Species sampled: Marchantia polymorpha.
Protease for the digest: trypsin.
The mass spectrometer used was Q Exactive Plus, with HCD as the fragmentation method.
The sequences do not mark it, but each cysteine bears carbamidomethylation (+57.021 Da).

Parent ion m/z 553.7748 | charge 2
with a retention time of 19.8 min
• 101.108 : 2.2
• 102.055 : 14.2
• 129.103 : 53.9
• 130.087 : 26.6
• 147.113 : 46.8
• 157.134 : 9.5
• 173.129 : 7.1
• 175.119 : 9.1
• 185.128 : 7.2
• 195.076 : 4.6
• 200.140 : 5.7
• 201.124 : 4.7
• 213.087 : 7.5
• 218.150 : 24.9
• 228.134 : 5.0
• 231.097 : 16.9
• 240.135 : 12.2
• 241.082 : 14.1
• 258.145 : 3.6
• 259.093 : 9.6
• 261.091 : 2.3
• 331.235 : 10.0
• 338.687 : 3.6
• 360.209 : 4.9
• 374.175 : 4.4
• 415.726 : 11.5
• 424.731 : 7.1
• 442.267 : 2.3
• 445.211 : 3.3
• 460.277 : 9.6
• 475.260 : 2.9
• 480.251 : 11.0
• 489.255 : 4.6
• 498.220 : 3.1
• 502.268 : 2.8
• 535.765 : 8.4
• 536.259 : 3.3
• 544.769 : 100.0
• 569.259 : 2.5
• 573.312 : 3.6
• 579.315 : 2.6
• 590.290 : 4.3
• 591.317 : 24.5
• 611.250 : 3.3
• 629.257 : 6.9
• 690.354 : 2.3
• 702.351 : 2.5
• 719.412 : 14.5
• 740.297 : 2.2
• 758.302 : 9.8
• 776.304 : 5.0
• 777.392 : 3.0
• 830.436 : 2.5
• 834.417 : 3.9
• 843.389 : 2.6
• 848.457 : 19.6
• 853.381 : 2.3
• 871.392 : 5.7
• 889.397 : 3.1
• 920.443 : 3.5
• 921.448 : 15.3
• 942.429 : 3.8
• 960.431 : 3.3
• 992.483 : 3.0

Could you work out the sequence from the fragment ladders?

Taking the precursor at m/z 553.7748 with its charge of 2+, we get a neutral mass of 1105.535 Da.

Here is the y series, read from the C-terminus and starting from water plus a proton (19.018):
y1 147.113: +128.095 = K
y2 218.150: +71.037 = A
y3 331.235: +113.085 = L/I
y4 460.277: +129.042 = E
y5 591.317: +131.040 = M
y6 719.412: +128.095 = K
y7 848.457: +129.045 = E
The last y ion falls 258.09 short of MH+, which corresponds to a gap consistent with E + E

b ions, from the N-terminus, starting at a proton (1.007):
b2 259.093: +258.086 = a gap consistent with E + E
b(n) 889.397: +630.304 = a gap that this step does not resolve
b(n) 960.431: +71.034 = A
Step from the final b ion to the whole peptide (MH+ - H2O): 128.10 = K

The steps fix <gap 258.086>EKMELAK, where a mass stands for residues that they leave open. Leu and Ile weigh the same, so both are written L.

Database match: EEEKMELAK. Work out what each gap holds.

258.086 = EE (calculated 258.085)
The whole peptide comes to 1105.533 Da, against 1105.535 measured.

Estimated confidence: 0.99
Identified fragments: immonium K (101.108), a1 (102.055), y1-H2O (129.103), y1-NH3 (130.087), y1 (147.113), int LA-CO (157.134), int LA (185.128), y2-H2O (200.140), y2-NH3 (201.124), y2 (218.150), a2 (231.097), int EK-H2O (240.135), b2-H2O (241.082), int EK (258.145), b2 (259.093), int ME (261.091), y3 (331.235), y6++ (360.209), int MEL (374.175), y7-H2O++ (415.726), y7++ (424.731), y4-H2O (442.267), int MELA (445.211), y4 (460.277), y8-H2O++ (480.251), y8++ (489.255), b4-H2O (498.220), int KMEL (502.268), p-H2O++ (544.769), y5-H2O (573.312), y5 (591.317), b5-H2O (629.257), y6 (719.412), b6-H2O (758.302), y7 (848.457), b7-H2O (871.392), b7 (889.397), b8-H2O (942.429), b8 (960.431)